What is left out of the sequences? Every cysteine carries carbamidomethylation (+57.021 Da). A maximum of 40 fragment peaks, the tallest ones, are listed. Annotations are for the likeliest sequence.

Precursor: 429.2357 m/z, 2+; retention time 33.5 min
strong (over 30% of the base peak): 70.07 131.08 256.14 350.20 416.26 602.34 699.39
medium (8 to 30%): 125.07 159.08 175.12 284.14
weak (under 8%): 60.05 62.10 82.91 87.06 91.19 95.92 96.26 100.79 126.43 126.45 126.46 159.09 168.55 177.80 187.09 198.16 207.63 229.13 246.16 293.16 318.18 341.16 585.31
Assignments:
60.05 → a1
70.07 → immonium P
131.08 → a2
159.08 → b2
159.09 → immonium W
175.12 → y1
229.13 → y2-NH3
246.16 → y2
256.14 → internal-PW-CO
284.14 → internal-PW
293.16 → y5-NH3++
341.16 → internal-PWG
350.20 → y6++
416.26 → y4
585.31 → y5-NH3
602.34 → y5
699.39 → y6
Leading candidate: SAPWGLAR (confident, 99%)
Formula: C39H60N12O10; Calculated monoisotopic mass: 856.4555 Da; Backbone bonds with an ion: 5 of 7; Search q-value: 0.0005

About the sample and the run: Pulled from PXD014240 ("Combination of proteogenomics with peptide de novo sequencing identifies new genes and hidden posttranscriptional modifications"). Taxon: Sordaria macrospora. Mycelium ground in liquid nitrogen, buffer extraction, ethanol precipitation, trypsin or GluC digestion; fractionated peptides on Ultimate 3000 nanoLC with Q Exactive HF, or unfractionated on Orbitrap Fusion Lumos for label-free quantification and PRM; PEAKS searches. Digestion enzyme: trypsin.